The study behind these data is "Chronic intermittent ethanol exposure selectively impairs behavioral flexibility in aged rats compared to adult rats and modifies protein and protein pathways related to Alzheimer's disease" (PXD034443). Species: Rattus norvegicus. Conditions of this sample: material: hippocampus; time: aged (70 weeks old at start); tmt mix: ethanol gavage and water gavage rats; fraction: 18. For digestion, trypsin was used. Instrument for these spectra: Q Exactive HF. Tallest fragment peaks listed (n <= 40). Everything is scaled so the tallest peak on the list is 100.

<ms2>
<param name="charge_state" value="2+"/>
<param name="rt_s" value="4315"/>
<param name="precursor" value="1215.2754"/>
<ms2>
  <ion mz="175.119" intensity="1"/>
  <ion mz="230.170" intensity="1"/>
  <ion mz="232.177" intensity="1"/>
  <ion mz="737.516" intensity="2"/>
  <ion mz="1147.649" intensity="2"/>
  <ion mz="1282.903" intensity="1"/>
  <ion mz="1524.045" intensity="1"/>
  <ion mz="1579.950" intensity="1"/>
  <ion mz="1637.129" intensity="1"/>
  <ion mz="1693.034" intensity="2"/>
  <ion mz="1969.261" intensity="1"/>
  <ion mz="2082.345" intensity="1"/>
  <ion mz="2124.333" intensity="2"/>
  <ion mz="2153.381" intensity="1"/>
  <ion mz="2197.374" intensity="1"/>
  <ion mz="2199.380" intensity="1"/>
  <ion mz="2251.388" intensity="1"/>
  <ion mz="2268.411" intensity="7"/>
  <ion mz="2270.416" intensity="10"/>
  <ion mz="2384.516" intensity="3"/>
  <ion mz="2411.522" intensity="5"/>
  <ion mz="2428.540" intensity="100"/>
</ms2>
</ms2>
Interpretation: (tmtpro)-K(tmtpro)LK(tmtpro)GAILTTMLATR [0.90]
Chemical formula: C91[13C]21H200N22[15N]6O27S; Bond coverage: 6 of 13; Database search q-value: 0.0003; Precursor neutral mass: 2428.536 Da; Order not fixed by the main ion series: G4-I6, T8-T13
What each peak is: 1147.649 = y11, 1693.034 = y13, 737.516 = b1, 1579.950 = y12, 1282.903 = b3, 175.119 = y1, 1524.045 = b6, 1637.129 = b7